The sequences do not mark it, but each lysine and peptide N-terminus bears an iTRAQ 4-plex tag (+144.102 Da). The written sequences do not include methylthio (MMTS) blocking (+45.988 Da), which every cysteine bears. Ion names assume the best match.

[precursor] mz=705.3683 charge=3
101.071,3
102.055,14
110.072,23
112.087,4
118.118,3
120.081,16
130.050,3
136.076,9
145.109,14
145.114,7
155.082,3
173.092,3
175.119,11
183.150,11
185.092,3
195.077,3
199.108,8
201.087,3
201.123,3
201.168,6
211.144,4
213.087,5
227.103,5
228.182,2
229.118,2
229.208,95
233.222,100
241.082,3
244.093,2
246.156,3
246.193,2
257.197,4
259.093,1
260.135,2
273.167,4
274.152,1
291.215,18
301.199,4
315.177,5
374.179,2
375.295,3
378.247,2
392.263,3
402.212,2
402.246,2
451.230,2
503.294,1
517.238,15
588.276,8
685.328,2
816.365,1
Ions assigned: {"291.215": "y1", "392.263": "y2", "273.167": "b1", "402.212": "b2", "517.238": "b3", "588.276": "b4", "685.328": "b5", "816.365": "b6", "503.294": "y3-H2O", "101.071": "imm. Q", "102.055": "imm. E", "145.109": "cleaved tag"}
Plausible peptides:
#1 QEDAPMIEPLVPEETK (90%)
Molecular formula: C87[13C]6H152N20[15N]2O31S; Theoretical neutral mass: 2113.0857 Da; Precursor neutral mass: 2113.083 Da

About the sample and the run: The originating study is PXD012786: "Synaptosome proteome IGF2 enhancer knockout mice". This sample is of Mus musculus origin. Proteins were digested with trypsin. Mass spectrometer used: Q Exactive.